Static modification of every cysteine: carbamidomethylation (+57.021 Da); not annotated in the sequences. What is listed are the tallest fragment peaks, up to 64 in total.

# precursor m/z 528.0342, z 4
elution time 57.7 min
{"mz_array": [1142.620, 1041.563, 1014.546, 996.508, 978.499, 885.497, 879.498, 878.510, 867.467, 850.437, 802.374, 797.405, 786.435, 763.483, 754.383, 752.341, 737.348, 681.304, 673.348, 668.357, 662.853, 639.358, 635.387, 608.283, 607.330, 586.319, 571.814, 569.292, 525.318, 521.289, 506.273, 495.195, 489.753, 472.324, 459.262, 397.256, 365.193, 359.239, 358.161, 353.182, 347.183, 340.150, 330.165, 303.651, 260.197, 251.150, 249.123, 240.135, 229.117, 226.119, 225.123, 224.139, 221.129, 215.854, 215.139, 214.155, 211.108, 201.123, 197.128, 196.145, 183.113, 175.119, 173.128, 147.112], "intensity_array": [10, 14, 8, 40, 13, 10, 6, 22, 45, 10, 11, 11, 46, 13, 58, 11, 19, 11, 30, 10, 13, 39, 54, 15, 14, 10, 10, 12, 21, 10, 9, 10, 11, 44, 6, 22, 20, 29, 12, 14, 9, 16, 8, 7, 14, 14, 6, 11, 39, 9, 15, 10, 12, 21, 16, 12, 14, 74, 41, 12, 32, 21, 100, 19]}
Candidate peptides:
1. SIQKTDLVEVELDNGAHLK (99%)
Calculated mass: 2108.1113 Da
Mass error: -1.7 ppm
Intensity explained: 53%
Bonds covered: 14 of 18
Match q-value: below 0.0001
Neutral mass: 2108.108 Da
Peak labels: 147.112 [y1]; 173.128 [a2]; 183.113 [b2-H2O]; 201.123 [b2]; 229.117 [int DL]; 251.150 [int HL]; 260.197 [y2]; 330.165 [int TDL]; 340.150 [int EVE-H2O]; 358.161 [int EVE]; 397.256 [y3]; 489.753 [y9-H2O(2+)]; 506.273 [y18(4+)]; 525.318 [y5]; 639.358 [y6]; 673.348 [b6]; 754.383 [y7]; 786.435 [b7]; 850.437 [y8-NH3]; 867.467 [y8]; 885.497 [b8]; 978.499 [y9-H2O]; 996.508 [y9]; 1014.546 [b9]

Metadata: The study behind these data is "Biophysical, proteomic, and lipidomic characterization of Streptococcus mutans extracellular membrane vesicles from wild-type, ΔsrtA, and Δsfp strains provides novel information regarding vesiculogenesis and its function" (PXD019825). Sample from Streptococcus mutans serotype C. Experimental condition: material: cytoplasmic membrane; medium: Terleckyj defined medium; genotype: srtA deletion. The enzyme used for digestion was trypsin. The data come from Q Exactive HF.